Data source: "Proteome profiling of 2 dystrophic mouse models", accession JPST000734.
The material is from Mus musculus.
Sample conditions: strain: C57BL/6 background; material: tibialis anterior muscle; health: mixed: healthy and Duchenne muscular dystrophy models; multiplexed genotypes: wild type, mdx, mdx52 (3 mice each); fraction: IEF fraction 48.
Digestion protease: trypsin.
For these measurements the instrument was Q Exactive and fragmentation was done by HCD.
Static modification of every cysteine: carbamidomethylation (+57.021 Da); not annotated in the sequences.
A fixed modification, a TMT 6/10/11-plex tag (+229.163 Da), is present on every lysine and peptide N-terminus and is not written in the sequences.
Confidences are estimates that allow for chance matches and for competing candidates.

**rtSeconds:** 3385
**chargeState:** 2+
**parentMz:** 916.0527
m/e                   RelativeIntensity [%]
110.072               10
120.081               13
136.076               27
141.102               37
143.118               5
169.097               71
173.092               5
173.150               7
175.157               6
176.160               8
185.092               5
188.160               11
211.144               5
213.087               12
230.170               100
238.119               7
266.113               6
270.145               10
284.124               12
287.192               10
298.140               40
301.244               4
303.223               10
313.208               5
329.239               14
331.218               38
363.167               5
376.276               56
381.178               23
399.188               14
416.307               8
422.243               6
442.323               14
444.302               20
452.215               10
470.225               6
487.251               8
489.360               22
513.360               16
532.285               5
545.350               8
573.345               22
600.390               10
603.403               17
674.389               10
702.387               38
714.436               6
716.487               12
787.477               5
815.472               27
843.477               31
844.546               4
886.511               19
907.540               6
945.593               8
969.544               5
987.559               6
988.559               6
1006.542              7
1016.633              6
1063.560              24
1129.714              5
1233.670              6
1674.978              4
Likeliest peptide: TIEELATQLNLK 0.99
Monoisotopic mass: 1830.0868 Da
Share of listed intensity explained: 46%
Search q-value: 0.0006
Species: Mus musculus
Labelled peaks: intact tag (230.170), a1 (303.223), b1 (331.218), y1 (376.276), a2 (416.307), b2 (444.302), y2 (489.360), a3 (545.350), b3 (573.345), y3 (603.403), a4 (674.389), b4 (702.387), y4 (716.487), a5 (787.477), b5 (815.472), y5 (844.546), b6 (886.511), p-NH3++ (907.540), y6 (945.593), b7-H2O (969.544), b7 (987.559), b7 13C (988.559), y7 (1016.633), y8 (1129.714)